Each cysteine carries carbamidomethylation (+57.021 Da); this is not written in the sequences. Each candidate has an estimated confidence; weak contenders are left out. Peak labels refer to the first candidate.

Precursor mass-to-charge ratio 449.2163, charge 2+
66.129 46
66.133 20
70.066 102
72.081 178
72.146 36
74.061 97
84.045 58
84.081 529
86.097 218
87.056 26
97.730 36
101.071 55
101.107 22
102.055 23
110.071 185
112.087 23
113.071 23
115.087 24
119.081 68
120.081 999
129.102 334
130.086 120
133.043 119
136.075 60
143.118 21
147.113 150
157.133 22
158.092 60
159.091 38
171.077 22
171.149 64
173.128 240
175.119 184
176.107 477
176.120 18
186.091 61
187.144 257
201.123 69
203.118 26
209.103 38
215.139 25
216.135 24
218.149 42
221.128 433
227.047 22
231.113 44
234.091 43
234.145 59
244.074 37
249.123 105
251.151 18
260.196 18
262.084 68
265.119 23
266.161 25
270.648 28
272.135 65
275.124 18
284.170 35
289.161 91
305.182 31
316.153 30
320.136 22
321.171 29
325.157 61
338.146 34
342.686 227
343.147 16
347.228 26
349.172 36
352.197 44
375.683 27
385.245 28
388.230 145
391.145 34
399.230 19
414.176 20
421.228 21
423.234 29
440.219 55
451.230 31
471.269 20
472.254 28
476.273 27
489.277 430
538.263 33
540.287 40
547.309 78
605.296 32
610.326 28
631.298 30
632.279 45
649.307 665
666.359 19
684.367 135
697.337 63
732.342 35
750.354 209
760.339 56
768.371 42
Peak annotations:
175.12 → y1
289.16 → y2
388.23 → y3
489.28 → y4
649.31 → y5
325.16 → y5++
750.35 → y6
375.68 → y6++
249.12 → b2
158.09 → y1-NH3
272.14 → y2-NH3
471.27 → y4-H2O
472.25 → y4-NH3
631.30 → y5-H2O
632.28 → y5-NH3
316.15 → y5-H2O++
732.34 → y6-H2O
231.11 → b2-H2O
391.15 → b3-H2O
221.13 → a2
173.13 → int TV-CO
201.12 → int TV
234.09 → int TC-CO
244.07 → int TC-H2O
262.08 → int TC
72.08 → imm. V
74.06 → imm. T
87.06 → imm. N
112.09 → imm. R-NH3
120.08 → imm. F
133.04 → imm. C(cam)
176.12 → y1 isotope
Proposed peptides: {"FTCTVNR": 0.99}
PTMs: only the fixed ones; Calculated monoisotopic mass: 896.4174 Da; Backbone bonds with an ion: 6 of 6; From protein: AP-1 complex subunit gamma-1 (Ap1g1, P22892); Position in protein: 537-543; Taxon: Mus musculus; Order taken from the database: none

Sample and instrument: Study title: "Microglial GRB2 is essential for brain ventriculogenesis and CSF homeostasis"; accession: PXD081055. The biological material was derived from Mus musculus. Experimental condition: material: whole brain; genotype: microglia-specific Grb2 knockout (Cx3cr1-Cre Grb2 fl/fl); health: hydrocephalus. Digestion of the proteins employed trypsin. Spectra were acquired by HCD fragmentation; the instrument was Q Exactive Plus.